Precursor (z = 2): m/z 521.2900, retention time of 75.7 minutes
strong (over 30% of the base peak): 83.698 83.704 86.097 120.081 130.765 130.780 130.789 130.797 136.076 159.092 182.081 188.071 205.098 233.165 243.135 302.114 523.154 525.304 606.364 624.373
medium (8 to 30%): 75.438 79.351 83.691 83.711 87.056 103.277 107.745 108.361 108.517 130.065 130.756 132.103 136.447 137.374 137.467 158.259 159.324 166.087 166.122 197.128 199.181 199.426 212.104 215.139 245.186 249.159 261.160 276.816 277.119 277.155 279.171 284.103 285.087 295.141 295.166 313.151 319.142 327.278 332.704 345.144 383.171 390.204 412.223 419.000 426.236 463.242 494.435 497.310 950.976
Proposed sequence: VPNTIVVNW - confident
Mods: none; Share of listed intensity explained: 26%; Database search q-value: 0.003; From protein: E3 SUMO-protein ligase PIAS3 (PIAS3, Q9Y6X2); Position in protein: 254-262; Neutral mass: 1040.565 Da; Residues the ladder does not order: V1-P2, N3-T4
Annotated peaks:
86.097	imm(L/I)
87.056	imm(N)
159.092	imm(W)
197.128	b(2)
205.098	y(1)
295.141	internal-PNT-H2O
302.114	y(2)-NH3
313.151	internal-PNT
319.142	y(2)
412.223	b(4)
426.236	internal-PNTI
497.310	a(5)
525.304	b(5)
606.364	b(6)-H2O
624.373	b(6)

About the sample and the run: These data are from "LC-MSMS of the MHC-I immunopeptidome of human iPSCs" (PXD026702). Sample source (organism): Homo sapiens. The study profiles MHC class I-presented peptides of human induced pluripotent stem cells to find pluripotency-associated peptides that could serve as shared tumor-specific antigens. Three iPSC lines were analysed either untreated or after interferon gamma treatment to raise MHC-I levels, each in two technical injections. Enzyme field: none; sample not digested. Instrument of acquisition: Q Exactive HF.